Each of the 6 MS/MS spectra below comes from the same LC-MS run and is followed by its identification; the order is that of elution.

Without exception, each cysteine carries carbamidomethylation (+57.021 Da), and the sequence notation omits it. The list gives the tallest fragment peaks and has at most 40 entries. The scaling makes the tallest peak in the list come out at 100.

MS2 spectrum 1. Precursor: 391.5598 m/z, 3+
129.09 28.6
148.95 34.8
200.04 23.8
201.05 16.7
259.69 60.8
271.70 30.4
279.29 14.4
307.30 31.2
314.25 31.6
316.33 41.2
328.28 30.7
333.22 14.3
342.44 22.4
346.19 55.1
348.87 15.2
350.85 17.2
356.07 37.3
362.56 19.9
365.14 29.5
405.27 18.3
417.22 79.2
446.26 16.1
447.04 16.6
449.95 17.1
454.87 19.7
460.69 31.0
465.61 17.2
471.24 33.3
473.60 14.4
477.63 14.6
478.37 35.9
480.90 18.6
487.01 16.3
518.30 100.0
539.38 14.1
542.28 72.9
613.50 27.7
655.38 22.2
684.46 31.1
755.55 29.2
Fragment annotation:
m/z 346.19: y3 +AQK
m/z 417.22: y4 +A
m/z 518.30: y5 +T
m/z 259.69: y5^2
m/z 316.33: y6^2 +L
m/z 200.04: b2 +AK
m/z 471.24: b5 +AEA
m/z 542.28: b6 +A
m/z 271.70: b6^2
m/z 655.38: b7 +L
m/z 328.28: b7^2
m/z 449.95: b10^2 +TAA
m/z 129.09: y1-H2O
m/z 405.27: b9-H2O^2
Candidate: AKAEAALTAAQK, secure, 99%
Cleavages seen: 7 of 11; Residues the ladder does not order: A1-K2, A3-A5, Q11-K12

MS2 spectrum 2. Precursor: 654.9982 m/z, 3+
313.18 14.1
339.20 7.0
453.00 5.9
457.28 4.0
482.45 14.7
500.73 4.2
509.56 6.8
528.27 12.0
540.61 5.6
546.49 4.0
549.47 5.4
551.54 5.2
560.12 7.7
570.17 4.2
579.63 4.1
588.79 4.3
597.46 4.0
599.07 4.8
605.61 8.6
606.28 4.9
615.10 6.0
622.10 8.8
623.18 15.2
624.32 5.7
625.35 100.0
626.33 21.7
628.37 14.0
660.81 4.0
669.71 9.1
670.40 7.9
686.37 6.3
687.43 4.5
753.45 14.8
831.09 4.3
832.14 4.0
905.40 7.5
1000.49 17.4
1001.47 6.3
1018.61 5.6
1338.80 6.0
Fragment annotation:
m/z 625.35: y7
m/z 753.45: y8 +Q
m/z 482.45: y10^2 +PL
m/z 546.49: y11^2 +Q
m/z 457.28: b5
m/z 1000.49: b11
m/z 500.73: b11^2
m/z 549.47: b12^2 +P
m/z 605.61: b13^2 +L
m/z 1338.80: b14 +Q
m/z 669.71: b14^2
m/z 831.09: b18^2
m/z 313.18: y7^2 or b7-H2O^2
m/z 528.27: y6 or b6
m/z 1001.47: b11 iso1
Candidate: RSAAAADGGDQPLQPPGAAGR, probable, 90%
Cleavages seen: 7 of 20; Protein match: XK-related protein 6 (Xkr6, E9Q6C8); Location: 82-102; Species: Mus musculus; Residues the ladder does not order: R1-A5, A6-D10, P15-A18, A19-R21

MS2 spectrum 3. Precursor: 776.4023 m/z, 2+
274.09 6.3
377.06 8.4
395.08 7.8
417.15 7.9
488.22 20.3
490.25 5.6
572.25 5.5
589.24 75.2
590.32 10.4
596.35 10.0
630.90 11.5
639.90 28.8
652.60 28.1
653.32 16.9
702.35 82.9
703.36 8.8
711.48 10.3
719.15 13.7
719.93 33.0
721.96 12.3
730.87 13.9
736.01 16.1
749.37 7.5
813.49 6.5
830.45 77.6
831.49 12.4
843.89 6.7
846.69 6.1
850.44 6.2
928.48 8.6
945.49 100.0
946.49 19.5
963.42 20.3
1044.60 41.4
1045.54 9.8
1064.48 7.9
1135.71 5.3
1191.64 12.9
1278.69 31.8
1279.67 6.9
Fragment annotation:
m/z 417.15: y3 +QNR
m/z 488.22: y4 +A
m/z 589.24: y5 +T
m/z 702.35: y6 +L
m/z 830.45: y7 +K
m/z 945.49: y8 +D
m/z 1044.60: y9 +V
m/z 1191.64: y10 +F
m/z 596.35: y10^2
m/z 1278.69: y11 +S
m/z 639.90: y11^2
m/z 719.93: y12^2 +C
m/z 274.09: b2 +LC
m/z 850.44: b7
m/z 963.42: b8 +L
m/z 1064.48: b9 +T
m/z 1135.71: b10 +A
m/z 572.25: y5-NH3
m/z 813.49: y7-NH3
m/z 928.48: y8-NH3
m/z 630.90: y11-H2O^2
m/z 490.25: b4-H2O
m/z 590.32: y5 iso1
m/z 703.36: y6 iso1
m/z 831.49: y7 iso1
m/z 946.49: y8 iso1
m/z 1045.54: y9 iso1
m/z 1279.67: y11 iso1
Candidate: LCSFVDKLTAQNR, secure, 99%
Cleavages seen: 10 of 12; Residues the ladder does not order: Q11-R13

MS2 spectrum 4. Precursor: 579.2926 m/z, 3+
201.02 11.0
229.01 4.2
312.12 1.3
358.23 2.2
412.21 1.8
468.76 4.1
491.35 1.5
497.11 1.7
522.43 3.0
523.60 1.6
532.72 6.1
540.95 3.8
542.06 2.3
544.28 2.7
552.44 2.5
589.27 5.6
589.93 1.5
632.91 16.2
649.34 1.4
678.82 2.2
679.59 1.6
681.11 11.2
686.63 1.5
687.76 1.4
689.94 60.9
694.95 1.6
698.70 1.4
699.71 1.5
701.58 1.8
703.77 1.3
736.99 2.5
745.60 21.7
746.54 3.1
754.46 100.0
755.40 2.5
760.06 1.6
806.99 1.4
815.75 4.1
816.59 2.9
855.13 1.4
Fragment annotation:
m/z 468.76: y7^2
m/z 532.72: y8^2 +Q
m/z 589.27: y9^2 +L
m/z 632.91: y10^2 +S
m/z 689.94: y11^2 +N
m/z 754.46: y12^2 +E
m/z 229.01: b2 +DL
m/z 358.23: b3 +E
m/z 681.11: y11-H2O^2
m/z 745.60: y12-H2O^2
m/z 201.02: a2
Candidate: DLENSLQIEAYERR, secure, 99%
Cleavages seen: 6 of 13; Residues the ladder does not order: D1-L2, I8-R14

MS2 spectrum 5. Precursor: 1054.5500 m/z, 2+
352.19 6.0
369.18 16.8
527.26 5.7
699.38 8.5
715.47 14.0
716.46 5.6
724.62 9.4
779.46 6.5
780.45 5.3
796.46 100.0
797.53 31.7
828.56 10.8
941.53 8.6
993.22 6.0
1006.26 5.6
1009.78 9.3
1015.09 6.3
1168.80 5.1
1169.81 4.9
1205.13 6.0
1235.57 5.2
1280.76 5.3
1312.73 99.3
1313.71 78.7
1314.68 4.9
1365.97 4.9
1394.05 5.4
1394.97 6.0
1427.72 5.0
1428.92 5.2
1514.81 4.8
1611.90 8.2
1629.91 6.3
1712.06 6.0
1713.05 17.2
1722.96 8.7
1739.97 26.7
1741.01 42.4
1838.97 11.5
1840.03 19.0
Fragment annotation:
m/z 369.18: y3 +PPR
m/z 715.47: y6 +GCE
m/z 828.56: y7 +L
m/z 941.53: y8 +L
m/z 1168.80: y10 +LN
m/z 1312.73: y12 +GS
m/z 1427.72: y13 +D
m/z 1514.81: y14 +S
m/z 1838.97: y17 +PLN
m/z 796.46: b7
m/z 527.26: b10^2 +GSL
m/z 1280.76: b12 +NL
m/z 1739.97: b16
m/z 352.19: y3-NH3
m/z 1611.90: y15-NH3
m/z 779.46: b7-NH3
m/z 1722.96: b16-NH3
m/z 1365.97: a13
m/z 1712.06: a16
m/z 716.46: y6 iso1
m/z 797.53: b7 iso1
m/z 1313.71: y12 iso1
m/z 1428.92: y13 iso1
Candidate: IRPLNSDGSLNLLGCEPPR, secure, 99%
Cleavages seen: 10 of 18; Residues the ladder does not order: I1-R2, P3-N5, G8-S9, G14-E16, P17-R19

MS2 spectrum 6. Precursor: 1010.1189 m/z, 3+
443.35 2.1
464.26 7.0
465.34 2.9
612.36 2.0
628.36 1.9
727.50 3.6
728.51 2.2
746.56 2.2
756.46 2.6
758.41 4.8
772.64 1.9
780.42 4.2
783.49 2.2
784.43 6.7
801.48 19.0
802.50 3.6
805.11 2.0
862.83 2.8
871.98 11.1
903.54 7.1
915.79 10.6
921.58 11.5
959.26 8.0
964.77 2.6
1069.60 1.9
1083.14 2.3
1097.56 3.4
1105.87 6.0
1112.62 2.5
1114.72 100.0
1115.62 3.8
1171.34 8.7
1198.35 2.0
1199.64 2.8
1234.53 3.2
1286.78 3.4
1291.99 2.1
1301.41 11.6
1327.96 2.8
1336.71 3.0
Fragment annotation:
m/z 780.42: y6
m/z 871.98: y15^2
m/z 915.79: y16^2 +S
m/z 959.26: y17^2 +S
m/z 1114.72: y20^2 +PDV
m/z 1171.34: y21^2 +I
m/z 1301.41: y23^2 +PY
m/z 1336.71: y24^2 +A
m/z 801.48: b7
m/z 1112.62: b10 +PDV
m/z 1199.64: b11 +S
m/z 1286.78: b12 +S
m/z 783.49: b7-H2O
m/z 802.50: b7 iso1
Candidate: NLEAPYIPDVSSPSDTSNFDVDDDM[Oxidation]LR, probable, 90%
Cleavages seen: 8 of 26; Protein match: Serine/threonine-protein kinase MRCK beta (Cdc42bpb, Q7TT50); Location: 352-378; Species: Mus musculus; Residues the ladder does not order: N1-E3, P5-Y6, P8-V10, P13-V21, D22-R27

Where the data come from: Species in the dataset: Mus musculus and Rattus norvegicus. Experimental condition: material: brain membrane fraction; treatment: affinity purification with anti-XKR6; method: Orbitrap Elite, CID top10. Proteins were digested with trypsin. Note that fragmentation was by CID. Fragments were measured at unit resolution, so match them within 0.5 m/z.